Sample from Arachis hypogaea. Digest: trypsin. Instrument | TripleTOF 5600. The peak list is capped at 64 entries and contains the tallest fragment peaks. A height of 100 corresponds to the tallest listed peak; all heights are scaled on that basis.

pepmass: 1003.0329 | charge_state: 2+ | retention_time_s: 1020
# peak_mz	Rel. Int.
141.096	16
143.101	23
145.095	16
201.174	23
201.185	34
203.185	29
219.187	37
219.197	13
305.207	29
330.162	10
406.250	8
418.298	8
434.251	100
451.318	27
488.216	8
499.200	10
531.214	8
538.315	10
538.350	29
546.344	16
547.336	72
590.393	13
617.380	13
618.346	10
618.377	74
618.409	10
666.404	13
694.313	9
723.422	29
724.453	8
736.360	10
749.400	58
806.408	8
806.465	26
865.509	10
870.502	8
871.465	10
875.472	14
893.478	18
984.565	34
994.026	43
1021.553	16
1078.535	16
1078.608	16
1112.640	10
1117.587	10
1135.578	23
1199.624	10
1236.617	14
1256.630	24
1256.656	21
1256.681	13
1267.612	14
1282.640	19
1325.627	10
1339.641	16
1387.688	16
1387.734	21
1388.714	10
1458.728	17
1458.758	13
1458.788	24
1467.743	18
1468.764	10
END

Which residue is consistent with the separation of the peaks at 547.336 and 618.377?
A difference of 71.041 is observed; it matches alanine (A), residue mass 71.037.

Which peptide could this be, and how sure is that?
(itraq8)-ELAMGSQGGFGQSK(itraq8)
Chance of being right: 99%
Alternative assignments: none in contention

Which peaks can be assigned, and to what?
451.318 [y1], 538.350 [y2], 666.404 [y3], 723.422 [y4], 870.502 [y5], 1199.624 [y9], 1256.656 [y10], 1387.688 [y11], 1458.728 [y12], 434.251 [b1], 547.336 [b2], 618.377 [b3], 893.478 [b6], 1078.535 [b8], 1135.578 [b9], 1282.640 [b10], 1339.641 [b11], 1467.743 [b12], 875.472 [b6-H2O], 994.026 [p-H2O++]